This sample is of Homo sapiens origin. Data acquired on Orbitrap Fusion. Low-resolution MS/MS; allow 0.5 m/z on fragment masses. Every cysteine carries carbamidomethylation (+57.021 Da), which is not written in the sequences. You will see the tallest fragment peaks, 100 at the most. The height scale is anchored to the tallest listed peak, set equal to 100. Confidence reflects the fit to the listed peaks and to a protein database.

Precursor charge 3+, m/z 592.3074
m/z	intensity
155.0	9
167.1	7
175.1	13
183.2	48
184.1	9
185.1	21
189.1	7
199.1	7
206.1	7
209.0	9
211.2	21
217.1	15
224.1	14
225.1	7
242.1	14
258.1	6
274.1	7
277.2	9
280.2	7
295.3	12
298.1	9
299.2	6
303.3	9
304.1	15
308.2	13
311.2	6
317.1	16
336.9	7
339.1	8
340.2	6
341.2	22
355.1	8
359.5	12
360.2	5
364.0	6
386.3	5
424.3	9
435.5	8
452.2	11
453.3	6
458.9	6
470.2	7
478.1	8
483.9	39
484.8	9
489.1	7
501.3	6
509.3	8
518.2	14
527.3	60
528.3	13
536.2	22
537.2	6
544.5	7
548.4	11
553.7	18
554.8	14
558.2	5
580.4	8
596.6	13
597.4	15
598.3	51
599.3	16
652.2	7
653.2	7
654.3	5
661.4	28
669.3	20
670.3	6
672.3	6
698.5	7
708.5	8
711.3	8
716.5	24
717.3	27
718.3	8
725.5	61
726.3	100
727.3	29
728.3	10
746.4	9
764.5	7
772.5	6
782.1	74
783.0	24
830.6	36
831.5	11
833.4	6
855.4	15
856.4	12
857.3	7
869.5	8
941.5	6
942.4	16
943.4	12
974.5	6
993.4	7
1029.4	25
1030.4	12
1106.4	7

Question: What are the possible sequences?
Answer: SK(+8)APGSPLSSEGAAGEGVR(+10)
Conf.: 99%

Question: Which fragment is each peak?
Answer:
y1-H2O: 167.1
y1: 185.1
b2-H2O: 206.1
b2: 224.1
b3-H2O: 277.2
b3: 295.3
b7²⁺: 317.1
y3: 341.2
y4: 470.2
b6-H2O: 518.2
y5: 527.3
y5 iso1: 528.3
b6: 536.2
b6 iso1: 537.2
b12²⁺: 553.7
y6: 598.3
y6 iso1: 599.3
y7-NH3: 652.2
b15²⁺: 653.2
y7: 669.3
y7 iso1: 670.3
y8: 726.3
y8 iso1: 727.3
b8: 746.4
b9: 833.4
y9: 855.4
y10: 942.4
y10 iso1: 943.4
y11: 1029.4
y11 iso1: 1030.4
b12: 1106.4